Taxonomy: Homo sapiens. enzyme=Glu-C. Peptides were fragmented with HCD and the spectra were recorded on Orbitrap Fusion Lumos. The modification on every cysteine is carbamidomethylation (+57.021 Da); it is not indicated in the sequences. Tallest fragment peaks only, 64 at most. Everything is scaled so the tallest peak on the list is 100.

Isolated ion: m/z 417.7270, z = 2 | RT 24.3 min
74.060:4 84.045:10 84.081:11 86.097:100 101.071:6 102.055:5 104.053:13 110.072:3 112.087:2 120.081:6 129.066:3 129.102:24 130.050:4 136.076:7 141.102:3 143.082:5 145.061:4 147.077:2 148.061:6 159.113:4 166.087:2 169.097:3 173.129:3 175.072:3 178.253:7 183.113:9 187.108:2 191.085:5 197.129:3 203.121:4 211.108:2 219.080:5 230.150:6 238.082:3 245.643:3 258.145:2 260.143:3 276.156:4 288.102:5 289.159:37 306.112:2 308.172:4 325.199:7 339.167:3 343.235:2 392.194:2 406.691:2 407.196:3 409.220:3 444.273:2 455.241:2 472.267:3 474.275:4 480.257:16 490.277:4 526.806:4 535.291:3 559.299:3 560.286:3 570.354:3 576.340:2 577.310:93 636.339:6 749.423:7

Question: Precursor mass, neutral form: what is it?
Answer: By the relation M = (m/z − 1.00728) × 2, M is 833.439 Da.

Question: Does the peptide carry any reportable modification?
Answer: No, nothing to report.

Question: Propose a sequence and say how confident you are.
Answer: SGIPARFS - confident

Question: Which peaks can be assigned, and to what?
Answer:
L/I immonium 86.10
y5 577.31
y5++ 289.16
y4 480.26
int PAR 325.20
F immonium 120.08
a3 230.15
b2 145.06
y5-H2O 559.30
int PARF 472.27
int PA-CO 141.10
y3 409.22
y5-NH3 560.29
int PA 169.10
b3 258.15
R-NH3 immonium 112.09
y3-NH3 392.19

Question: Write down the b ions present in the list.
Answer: b2 and b3.

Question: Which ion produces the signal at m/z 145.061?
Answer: The annotation at m/z 145.061 is b2, which stands for the first 2 residues (SG), charge 1+.